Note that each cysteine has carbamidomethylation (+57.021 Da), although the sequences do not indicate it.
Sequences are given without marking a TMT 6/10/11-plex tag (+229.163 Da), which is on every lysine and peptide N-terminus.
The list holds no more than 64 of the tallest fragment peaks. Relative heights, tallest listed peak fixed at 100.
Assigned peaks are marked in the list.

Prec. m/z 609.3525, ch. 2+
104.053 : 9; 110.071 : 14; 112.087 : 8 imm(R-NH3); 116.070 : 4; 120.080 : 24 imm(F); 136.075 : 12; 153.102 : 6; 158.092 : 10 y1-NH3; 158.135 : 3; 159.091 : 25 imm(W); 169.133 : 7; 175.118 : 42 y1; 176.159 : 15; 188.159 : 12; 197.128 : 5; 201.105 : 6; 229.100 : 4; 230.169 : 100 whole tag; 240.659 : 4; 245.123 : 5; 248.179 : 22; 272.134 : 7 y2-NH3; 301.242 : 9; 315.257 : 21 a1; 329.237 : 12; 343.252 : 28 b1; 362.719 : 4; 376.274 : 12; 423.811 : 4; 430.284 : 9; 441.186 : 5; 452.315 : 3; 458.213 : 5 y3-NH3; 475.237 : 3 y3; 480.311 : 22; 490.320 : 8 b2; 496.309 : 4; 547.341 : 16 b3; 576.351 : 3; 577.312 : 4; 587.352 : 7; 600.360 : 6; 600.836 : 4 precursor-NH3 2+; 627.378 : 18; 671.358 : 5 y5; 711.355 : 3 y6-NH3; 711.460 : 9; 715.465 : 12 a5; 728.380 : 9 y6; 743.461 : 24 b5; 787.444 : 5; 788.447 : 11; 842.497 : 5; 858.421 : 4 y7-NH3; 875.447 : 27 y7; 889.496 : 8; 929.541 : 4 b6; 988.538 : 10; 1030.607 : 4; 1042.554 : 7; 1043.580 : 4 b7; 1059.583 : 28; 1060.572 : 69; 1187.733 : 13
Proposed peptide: IFGPVWNR - confident, 99%
Mods: only the fixed ones | Elemental formula: C56[13C]4H89N14[15N]O12 | Precursor mass error: -1.2 ppm | Explained intensity: 48% | Bonds covered: 6 of 7 | Neutral mass: 1216.690 Da | Residues the ladder does not order: P4-V5

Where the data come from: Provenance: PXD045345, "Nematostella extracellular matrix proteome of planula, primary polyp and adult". The material is from Nematostella vectensis. Experimental condition: material: decellularized mesoglea (extracellular matrix). The protease here was trypsin. Mass spectrometer used: Q Exactive.